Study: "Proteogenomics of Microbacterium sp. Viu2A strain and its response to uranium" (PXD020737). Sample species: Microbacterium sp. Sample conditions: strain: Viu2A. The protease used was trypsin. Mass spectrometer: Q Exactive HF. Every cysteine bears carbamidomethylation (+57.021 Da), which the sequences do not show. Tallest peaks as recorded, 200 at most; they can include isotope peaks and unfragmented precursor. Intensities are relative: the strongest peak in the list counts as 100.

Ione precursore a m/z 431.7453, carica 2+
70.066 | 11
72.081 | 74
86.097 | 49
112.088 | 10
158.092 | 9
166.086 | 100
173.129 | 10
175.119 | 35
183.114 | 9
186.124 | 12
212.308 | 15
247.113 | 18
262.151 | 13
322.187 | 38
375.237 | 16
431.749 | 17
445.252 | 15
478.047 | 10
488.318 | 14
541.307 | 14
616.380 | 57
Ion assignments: 72.081 immonium V | 86.097 immonium L/I | 112.088 immonium R-NH3 | 158.092 y1-NH3+ | 175.119 y1+ | 183.114 b2-CH4SO+ | 247.113 b2+ | 262.151 y2+ | 375.237 y3+ | 431.749 precursor++ | 488.318 y4+ | 616.380 y5+
Candidate sequences: {"VM[+15.9949]QILSR": "secure"}
Mods: oxidation on M2 | Formula: C36H67N11O11S | Precursor error: +2.1 ppm | Matched intensity: 59% | Cleavages seen: 5 of 6 | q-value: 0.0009 | Measured neutral mass: 861.476 Da | Order not fixed by the main ion series: V1-M2